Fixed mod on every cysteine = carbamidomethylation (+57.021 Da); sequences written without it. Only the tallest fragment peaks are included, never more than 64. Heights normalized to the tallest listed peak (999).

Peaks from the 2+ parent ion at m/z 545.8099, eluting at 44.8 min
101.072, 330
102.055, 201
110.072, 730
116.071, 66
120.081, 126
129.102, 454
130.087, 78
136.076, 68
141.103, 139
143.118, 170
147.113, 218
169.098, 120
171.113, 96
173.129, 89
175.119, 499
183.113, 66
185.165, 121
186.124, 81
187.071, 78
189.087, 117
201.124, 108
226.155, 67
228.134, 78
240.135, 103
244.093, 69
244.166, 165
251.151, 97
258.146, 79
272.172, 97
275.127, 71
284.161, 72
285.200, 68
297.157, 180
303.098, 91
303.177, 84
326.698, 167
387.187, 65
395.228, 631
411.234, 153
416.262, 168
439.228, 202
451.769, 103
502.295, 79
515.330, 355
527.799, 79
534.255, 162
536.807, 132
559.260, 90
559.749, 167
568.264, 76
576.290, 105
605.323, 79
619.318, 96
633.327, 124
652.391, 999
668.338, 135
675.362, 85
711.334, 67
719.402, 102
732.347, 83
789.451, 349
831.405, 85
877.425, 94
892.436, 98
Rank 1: TSLHIVHQR - favoured
Observed mass: 1089.605 Da
Annotation:
- Imm-Q, 101.072
- Imm-H, 110.072
- y1, 175.119
- b2, 189.087
- b3-H2O, 284.161
- y2, 303.177
- y5²⁺, 326.698
- y6²⁺, 395.228
- a4, 411.234
- b4, 439.228
- y7²⁺, 451.769
- precursor-H2O²⁺, 536.807
- y5, 652.391
- y6, 789.451
Likely interfering peptide: KEEFVQGEVQDSHSYKDR/4 at m/z 546.01, with b2 258.146, b3 387.187, b4 534.255, b5 633.327, y5 668.338

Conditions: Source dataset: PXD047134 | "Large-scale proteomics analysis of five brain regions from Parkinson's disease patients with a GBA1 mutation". Material from Homo sapiens was analysed. Sample details: material: brain tissue; clinical group: idiopathic Parkinson's disease. Digestion was done with trypsin. Data were collected with HCD fragmentation on Q Exactive HF.